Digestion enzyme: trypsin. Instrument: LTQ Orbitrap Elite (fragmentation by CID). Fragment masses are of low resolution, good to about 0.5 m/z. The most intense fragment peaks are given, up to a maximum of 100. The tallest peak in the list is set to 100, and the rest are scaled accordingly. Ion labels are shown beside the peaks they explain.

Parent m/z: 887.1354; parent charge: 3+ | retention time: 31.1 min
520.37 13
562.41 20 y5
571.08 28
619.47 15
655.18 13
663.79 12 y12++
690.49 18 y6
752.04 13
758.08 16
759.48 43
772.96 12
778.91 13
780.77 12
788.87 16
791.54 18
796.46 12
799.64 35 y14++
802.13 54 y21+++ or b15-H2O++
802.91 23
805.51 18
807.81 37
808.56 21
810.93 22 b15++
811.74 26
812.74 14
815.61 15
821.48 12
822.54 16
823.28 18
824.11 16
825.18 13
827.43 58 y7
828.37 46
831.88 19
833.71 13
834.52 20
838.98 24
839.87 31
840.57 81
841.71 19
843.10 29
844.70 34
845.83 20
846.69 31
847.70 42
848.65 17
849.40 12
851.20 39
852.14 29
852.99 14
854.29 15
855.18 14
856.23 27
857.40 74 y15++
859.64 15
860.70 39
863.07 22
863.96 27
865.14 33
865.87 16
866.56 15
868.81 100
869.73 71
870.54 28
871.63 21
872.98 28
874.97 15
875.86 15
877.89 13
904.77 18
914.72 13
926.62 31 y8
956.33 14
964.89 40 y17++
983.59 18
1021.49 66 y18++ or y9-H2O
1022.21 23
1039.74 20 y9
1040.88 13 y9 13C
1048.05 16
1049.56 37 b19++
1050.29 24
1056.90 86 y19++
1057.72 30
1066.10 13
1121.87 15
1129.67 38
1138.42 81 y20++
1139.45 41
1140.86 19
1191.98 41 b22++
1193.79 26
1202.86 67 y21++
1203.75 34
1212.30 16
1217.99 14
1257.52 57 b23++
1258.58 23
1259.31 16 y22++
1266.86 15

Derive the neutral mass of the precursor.
It comes to 2658.384 Da, via (m/z − 1.00728) × 3.

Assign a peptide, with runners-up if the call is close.
AAIEYAITNDRDSVTLVHKGNIMK 0.99

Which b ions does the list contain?
b15, b19, b22 and b23.

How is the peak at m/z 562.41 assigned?
The ion y5 accounts for m/z 562.41: the last 5 residues (GNIMK), charge 1+.

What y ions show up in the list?
y5, y6, y7, y8, y9, y12, y14, y15, y17, y19, y20, y21 and y22.